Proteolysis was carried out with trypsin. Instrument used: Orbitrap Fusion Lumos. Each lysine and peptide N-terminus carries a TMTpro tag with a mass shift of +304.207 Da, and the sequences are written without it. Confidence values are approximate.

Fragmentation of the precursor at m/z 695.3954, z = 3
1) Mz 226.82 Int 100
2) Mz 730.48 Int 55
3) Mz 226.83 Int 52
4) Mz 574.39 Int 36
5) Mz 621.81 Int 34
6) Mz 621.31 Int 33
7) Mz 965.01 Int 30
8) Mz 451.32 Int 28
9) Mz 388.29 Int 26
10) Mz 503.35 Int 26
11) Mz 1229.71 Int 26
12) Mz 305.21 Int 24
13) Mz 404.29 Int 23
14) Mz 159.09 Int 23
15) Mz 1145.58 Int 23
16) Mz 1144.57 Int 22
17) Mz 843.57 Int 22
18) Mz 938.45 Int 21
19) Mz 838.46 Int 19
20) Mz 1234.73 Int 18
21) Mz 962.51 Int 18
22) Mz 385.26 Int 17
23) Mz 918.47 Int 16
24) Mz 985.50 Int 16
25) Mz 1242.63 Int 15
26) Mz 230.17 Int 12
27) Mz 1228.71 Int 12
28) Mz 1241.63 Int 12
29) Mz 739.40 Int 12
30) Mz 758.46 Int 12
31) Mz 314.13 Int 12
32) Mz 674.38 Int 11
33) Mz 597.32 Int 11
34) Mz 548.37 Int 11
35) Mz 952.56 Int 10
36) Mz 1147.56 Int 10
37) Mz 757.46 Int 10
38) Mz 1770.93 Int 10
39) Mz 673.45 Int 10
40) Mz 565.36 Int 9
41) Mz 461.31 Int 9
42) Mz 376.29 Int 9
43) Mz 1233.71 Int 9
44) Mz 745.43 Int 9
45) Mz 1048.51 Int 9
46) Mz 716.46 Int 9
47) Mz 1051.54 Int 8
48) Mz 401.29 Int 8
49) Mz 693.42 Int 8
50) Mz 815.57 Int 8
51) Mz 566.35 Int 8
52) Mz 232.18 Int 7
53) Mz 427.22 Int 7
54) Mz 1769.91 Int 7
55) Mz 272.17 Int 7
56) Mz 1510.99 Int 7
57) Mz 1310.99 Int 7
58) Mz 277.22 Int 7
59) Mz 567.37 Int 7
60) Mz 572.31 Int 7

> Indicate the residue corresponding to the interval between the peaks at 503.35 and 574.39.
The spacing comes out at 71.04. That corresponds to alanine (A), residue mass 71.04.

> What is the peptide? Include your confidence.
* VVAVGLPPESMSLDIPR [99%]

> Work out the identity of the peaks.
730.48 -> b5 | 574.39 -> b3 | 621.81 -> y11^2+ 13C | 621.31 -> y11^2+ | 503.35 -> b2 | 305.21 -> whole tag | 404.29 -> b1 | 1145.58 -> y10 13C | 1144.57 -> y10 | 843.57 -> b6 | 385.26 -> y3 | 918.47 -> y8 | 1242.63 -> y11 13C | 1241.63 -> y11 | 314.13 -> int. PES | 673.45 -> b4 | 376.29 -> a1 | 815.57 -> a6 | 272.17 -> y2

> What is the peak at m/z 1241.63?
m/z 1241.63 is labelled y11, which refers to the last 11 residues (PPESMSLDIPR), charge 1+.

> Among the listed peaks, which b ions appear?
b1, b2, b3, b4, b5 and b6.

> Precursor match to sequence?
Against the calculated m/z of 695.3963, the error is -1.4 ppm.

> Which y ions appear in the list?
y2, y3, y8, y10 and y11.